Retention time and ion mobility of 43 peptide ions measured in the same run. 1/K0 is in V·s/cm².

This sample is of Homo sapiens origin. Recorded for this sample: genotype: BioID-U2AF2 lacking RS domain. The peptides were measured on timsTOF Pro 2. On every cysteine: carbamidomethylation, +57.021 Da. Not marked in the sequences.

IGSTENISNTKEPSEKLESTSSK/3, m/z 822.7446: 38.3 min, 1/K0 1.033
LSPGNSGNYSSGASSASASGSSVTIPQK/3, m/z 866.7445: 51.7 min, 1/K0 1.148
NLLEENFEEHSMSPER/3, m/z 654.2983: 61.1 min, 1/K0 0.911
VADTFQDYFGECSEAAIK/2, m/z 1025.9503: 76.7 min, 1/K0 1.200
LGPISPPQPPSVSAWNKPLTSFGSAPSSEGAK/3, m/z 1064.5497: 82.8 min, 1/K0 1.095
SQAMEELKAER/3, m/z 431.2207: 33.3 min, 1/K0 0.798
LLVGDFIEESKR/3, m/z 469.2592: 66.3 min, 1/K0 0.780
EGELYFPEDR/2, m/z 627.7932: 59.4 min, 1/K0 0.952
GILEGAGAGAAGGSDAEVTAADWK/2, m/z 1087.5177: 69.7 min, 1/K0 1.227
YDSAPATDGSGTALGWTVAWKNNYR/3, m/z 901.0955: 75.5 min, 1/K0 1.012
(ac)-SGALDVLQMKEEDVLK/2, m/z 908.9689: 86.2 min, 1/K0 1.222
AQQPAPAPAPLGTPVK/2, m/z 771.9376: 53.0 min, 1/K0 1.059
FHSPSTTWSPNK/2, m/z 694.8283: 40.5 min, 1/K0 0.978
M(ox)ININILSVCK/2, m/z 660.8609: 74.7 min, 1/K0 0.970
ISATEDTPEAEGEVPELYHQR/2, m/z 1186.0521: 59.7 min, 1/K0 1.325
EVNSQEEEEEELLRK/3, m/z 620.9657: 49.5 min, 1/K0 0.920
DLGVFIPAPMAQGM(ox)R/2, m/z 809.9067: 81.0 min, 1/K0 1.055
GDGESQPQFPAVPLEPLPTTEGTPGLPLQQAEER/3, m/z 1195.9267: 95.9 min, 1/K0 1.139
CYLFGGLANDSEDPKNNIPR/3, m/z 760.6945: 68.7 min, 1/K0 1.013
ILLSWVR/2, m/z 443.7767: 71.7 min, 1/K0 0.825
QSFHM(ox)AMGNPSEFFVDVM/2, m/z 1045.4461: 92.4 min, 1/K0 1.197
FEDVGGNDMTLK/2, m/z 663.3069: 56.1 min, 1/K0 0.978
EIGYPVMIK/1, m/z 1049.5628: 63.7 min, 1/K0 1.238
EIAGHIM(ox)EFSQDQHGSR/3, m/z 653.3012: 39.0 min, 1/K0 0.930
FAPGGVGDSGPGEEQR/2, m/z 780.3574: 41.4 min, 1/K0 1.025
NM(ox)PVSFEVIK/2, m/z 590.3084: 60.7 min, 1/K0 0.945
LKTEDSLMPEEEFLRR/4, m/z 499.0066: 64.6 min, 1/K0 0.854
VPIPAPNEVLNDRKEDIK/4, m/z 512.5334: 59.4 min, 1/K0 0.819
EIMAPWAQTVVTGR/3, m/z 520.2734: 76.8 min, 1/K0 0.879
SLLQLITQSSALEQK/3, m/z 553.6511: 88.1 min, 1/K0 0.864
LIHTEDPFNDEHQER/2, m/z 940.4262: 43.7 min, 1/K0 1.138
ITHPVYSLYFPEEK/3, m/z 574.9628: 66.4 min, 1/K0 0.871
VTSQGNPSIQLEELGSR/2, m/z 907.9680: 61.8 min, 1/K0 1.126
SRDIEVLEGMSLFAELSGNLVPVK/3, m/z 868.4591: 104.1 min, 1/K0 0.998
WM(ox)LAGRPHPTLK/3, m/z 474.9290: 42.8 min, 1/K0 0.838
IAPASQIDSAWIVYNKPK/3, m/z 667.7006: 69.0 min, 1/K0 0.976
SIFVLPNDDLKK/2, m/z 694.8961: 64.3 min, 1/K0 1.031
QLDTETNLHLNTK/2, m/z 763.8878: 46.5 min, 1/K0 1.072
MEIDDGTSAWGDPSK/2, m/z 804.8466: 59.9 min, 1/K0 1.065
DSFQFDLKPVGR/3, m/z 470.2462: 66.0 min, 1/K0 0.835
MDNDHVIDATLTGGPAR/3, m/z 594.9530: 56.6 min, 1/K0 0.887
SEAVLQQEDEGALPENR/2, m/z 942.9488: 54.4 min, 1/K0 1.148
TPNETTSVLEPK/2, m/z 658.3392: 44.3 min, 1/K0 1.005